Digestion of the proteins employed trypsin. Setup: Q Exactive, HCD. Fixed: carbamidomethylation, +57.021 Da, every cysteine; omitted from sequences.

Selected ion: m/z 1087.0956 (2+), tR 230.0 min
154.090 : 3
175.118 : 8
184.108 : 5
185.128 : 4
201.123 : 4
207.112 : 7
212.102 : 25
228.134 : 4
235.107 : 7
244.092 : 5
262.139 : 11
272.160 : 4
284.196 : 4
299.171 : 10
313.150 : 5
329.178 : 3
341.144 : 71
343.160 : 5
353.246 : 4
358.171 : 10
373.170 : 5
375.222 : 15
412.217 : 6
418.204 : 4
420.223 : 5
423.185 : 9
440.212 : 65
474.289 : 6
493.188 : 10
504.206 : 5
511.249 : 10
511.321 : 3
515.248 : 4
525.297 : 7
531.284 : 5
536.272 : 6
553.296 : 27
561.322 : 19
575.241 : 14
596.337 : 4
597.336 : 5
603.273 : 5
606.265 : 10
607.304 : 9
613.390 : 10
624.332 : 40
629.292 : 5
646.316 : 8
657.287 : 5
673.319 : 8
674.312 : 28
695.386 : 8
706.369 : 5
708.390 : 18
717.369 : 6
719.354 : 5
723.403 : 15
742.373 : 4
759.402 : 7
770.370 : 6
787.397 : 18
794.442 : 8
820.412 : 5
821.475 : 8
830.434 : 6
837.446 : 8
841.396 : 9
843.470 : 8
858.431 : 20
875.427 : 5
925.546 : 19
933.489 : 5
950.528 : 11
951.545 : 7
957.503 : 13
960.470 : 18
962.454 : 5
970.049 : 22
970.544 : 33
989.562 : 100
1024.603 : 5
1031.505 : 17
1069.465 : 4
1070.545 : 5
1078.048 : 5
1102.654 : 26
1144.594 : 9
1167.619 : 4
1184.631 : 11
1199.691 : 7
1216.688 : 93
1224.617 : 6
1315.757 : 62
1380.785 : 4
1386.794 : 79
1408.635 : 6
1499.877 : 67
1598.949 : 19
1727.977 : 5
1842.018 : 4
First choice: AYPNEVLAVNLPALFSVIDK
Reliability: firm, 99%
Other possibilities: none
Modified residues: none
Molecular formula: C102H161N23O29
Intensity explained: 72%
Cleavages seen: 16 of 19
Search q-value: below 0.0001
What each peak is: [(262.139, "y2+ +DK"), (375.222, "y3+ +I"), (474.289, "y4+ +V"), (561.322, "y5+ +S"), (708.390, "y6+ +F"), (821.475, "y7+ +L"), (989.562, "y9+ +PA"), (1102.654, "y10+ +L"), (1216.688, "y11+ +N"), (1315.757, "y12+ +V"), (1386.794, "y13+ +A"), (1499.877, "y14+ +L"), (1598.949, "y15+ +V"), (1727.977, "y16+ +E"), (1842.018, "y17+ +N"), (970.049, "y18++ +P"), (235.107, "b2+ +AY"), (575.241, "b5+ +PNE"), (674.312, "b6+ +V"), (787.397, "b7+ +L"), (858.431, "b8+ +A"), (957.503, "b9+ +V"), (1184.631, "b11+ +NL"), (657.287, "b6-NH3+"), (770.370, "b7-NH3+"), (841.396, "b8-NH3+"), (207.112, "a2+"), (646.316, "a6+"), (759.402, "a7+"), (830.434, "a8+"), (184.108, "internal-PN-CO"), (185.128, "internal-LA"), (212.102, "internal-PN"), (228.134, "internal-NL"), (244.092, "internal-NE"), (284.196, "internal-VLA"), (341.144, "internal-PNE"), (343.160, "internal-NEV"), (440.212, "internal-PNEV"), (504.206, "internal-YPNE"), (553.296, "internal-PNEVL"), (624.332, "internal-PNEVLA"), (970.544, "y18++ 13C")]